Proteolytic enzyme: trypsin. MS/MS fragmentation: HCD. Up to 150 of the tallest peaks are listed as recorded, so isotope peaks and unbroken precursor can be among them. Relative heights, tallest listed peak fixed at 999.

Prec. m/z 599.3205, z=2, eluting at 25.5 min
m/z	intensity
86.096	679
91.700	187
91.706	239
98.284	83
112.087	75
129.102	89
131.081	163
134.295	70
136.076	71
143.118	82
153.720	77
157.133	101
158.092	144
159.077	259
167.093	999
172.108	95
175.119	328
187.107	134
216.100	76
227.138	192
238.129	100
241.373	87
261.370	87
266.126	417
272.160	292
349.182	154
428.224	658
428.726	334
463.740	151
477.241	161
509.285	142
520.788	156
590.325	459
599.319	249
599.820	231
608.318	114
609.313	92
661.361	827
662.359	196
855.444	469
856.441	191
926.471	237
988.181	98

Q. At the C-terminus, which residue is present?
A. R, that is, arginine.

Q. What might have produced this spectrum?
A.
1. SALAH(cam)ALQSSR (90%)

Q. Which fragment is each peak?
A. 661.361 (y6) | 86.096 (immonium L/I) | 428.224 (y7^2+) | 855.444 (y7) | 590.325 (y5) | 266.126 (internal AH(cam)) | 428.726 (y7^2+ 13C) | 175.119 (y1) | 272.160 (b3) | 159.077 (b2) | 599.319 (precursor^2+) | 926.471 (y8) | 599.820 (precursor^2+ 13C) | 662.359 (y6 13C) | 856.441 (y7 13C) | 131.081 (a2) | 477.241 (y4) | 349.182 (y3) | 463.740 (y8^2+) | 158.092 (y1-NH3) | 608.318 (b6) | 238.129 (internal AH(cam)-CO) | 216.100 (internal QS) | 112.087 (immonium R-NH3)

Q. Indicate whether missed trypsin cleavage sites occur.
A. None present.

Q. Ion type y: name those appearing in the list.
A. y1, y3, y4, y5, y6, y7 and y8.

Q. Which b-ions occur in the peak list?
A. b2, b3 and b6.